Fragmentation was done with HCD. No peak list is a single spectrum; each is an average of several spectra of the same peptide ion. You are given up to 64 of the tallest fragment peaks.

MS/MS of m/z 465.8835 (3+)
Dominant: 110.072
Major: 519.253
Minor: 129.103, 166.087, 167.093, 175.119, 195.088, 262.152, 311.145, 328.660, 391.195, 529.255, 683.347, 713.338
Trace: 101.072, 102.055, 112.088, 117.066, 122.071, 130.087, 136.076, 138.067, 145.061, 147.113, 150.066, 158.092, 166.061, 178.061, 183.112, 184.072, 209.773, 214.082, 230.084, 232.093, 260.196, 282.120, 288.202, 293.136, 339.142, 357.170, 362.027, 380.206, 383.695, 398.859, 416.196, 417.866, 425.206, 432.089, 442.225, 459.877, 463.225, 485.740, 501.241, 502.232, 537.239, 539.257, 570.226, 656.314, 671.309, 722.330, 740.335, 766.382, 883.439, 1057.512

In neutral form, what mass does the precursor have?
Multiplying (m/z − 1.00728) by 3 gives a neutral mass of 1394.629 Da.

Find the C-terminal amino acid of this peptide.
Arginine [R].

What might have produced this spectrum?
GSGHSSGLGHQESR (0.99)

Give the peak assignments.
- 101.072: immonium Q
- 102.055: immonium E
- 110.072: immonium H
- 112.088: immonium R-NH3
- 117.066: a2
- 145.061: b2
- 158.092: y1-NH3
- 167.093: GH-CO internal
- 175.119: y1
- 184.072: b3-H2O
- 195.088: GH internal
- 214.082: SSG-H2O internal
- 232.093: SSG internal
- 262.152: y2
- 282.120: SGH internal
- 311.145: a4
- 328.660: y5++
- 339.142: b4
- 357.170: y6++
- 391.195: y3
- 398.859: y11+++
- 417.866: y12+++
- 442.225: y8++
- 459.877: precursor-H2O+++
- 485.740: y9++
- 501.241: y4-H2O
- 502.232: y4-NH3
- 519.253: y4
- 529.255: y10++
- 570.226: b7
- 656.314: y5
- 713.338: y6
- 722.330: b9-H2O
- 740.335: b9
- 883.439: y8
- 1057.512: y10